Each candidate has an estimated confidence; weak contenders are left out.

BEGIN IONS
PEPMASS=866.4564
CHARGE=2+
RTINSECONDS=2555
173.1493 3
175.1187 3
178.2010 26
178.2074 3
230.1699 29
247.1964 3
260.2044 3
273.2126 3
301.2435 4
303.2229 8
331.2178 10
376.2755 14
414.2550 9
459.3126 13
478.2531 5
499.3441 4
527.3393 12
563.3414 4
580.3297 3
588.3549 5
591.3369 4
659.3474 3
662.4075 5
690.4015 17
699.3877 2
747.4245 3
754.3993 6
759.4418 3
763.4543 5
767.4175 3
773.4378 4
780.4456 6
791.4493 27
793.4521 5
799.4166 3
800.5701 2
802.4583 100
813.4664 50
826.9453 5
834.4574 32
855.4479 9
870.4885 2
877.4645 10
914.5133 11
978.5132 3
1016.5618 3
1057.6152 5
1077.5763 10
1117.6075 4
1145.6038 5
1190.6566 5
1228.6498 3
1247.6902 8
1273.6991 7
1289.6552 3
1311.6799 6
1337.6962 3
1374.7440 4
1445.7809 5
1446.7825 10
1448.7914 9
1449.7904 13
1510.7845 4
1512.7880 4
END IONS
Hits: {"[TMT6plex]-TM[Oxidation]LYTPQEM[Oxidation]K[TMT6plex]": "strong"}
Precursor error: -0.4 ppm; Neutral mass: 1730.898 Da
Peak assignments:
y1: 376.28
y5: 877.46
y6: 978.51
b1: 331.22
b2: 478.25
b3: 591.34
b4: 754.40
b5: 855.45
y2-CH4SO: 459.31
y3-CH4SO: 588.35
y5-CH4SO: 813.47
y6-CH4SO: 914.51
y7-CH4SO: 1077.58
y8-CH4SO: 1190.66
y9-CH4SO: 1337.70
b2-CH4SO: 414.26
b3-CH4SO: 527.34
b4-CH4SO: 690.40
b5-CH4SO: 791.45
b7-CH4SO: 1016.56
b8-CH4SO: 1145.60
a1: 303.22
a3: 563.34
precursor-CH4SO²⁺: 834.46
tag ion: 230.17

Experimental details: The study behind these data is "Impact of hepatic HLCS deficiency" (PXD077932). The sample is from Mus musculus. Conditions of this sample: run type: fraction series; material: liver; genotype: Hlcs floxed; time: 24 h fasted; tmt mix: eGFP-injected control and iCre-injected Hlcs liver knockout; fraction: 3. Proteins were subjected to digestion with trypsin. The spectra come from Orbitrap Fusion Lumos, and fragmentation was by HCD.